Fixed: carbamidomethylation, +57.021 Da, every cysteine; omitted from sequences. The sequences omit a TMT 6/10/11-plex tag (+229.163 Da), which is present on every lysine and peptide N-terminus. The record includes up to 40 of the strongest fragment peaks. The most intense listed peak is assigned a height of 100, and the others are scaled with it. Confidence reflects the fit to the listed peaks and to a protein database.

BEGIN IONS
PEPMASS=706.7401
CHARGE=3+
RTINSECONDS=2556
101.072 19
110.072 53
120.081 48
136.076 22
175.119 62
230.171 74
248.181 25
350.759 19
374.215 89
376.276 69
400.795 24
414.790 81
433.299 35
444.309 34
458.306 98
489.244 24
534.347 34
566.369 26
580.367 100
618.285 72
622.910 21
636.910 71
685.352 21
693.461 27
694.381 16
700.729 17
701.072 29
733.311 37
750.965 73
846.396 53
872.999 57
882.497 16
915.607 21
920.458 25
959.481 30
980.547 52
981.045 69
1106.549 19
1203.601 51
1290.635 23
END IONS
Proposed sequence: KLQSPFILDEDQAR
Confidence in the match: confident, 99%
Modified residues: only the fixed ones
Chemical formula: C89[13C]8H158N22[15N]2O28
Precursor mass error: +4.6 ppm
Explained intensity: 66%
Cleavages seen: 11 of 13
Order not fixed by the main ion series: K1-L2, Q12-A13
Labelled peaks:
mz,ion
175.119,y1
374.215,y3
489.244,y4
618.285,y5
733.311,y6
846.396,y7
959.481,y8
1106.549,y9
1203.601,y10
1290.635,y11
350.759,b2^2
414.790,b3^2
915.607,b4
458.306,b4^2
580.367,b6^2
636.910,b7^2
750.965,b9^2
872.999,b11^2
700.729,parent-H2O^3
101.072,Q immonium
120.081,F immonium
230.171,intact tag

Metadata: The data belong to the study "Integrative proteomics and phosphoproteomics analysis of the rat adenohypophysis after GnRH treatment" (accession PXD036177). Taxonomy: Rattus norvegicus. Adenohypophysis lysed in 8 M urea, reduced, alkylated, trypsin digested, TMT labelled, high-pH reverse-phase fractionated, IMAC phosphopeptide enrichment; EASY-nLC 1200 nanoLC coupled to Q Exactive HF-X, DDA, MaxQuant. Conditions of this sample: material: adenohypophysis; multiplexed conditions: negative control and GnRH (gonadorelin) treated. The enzyme used for digestion was trypsin. Fragmentation by HCD.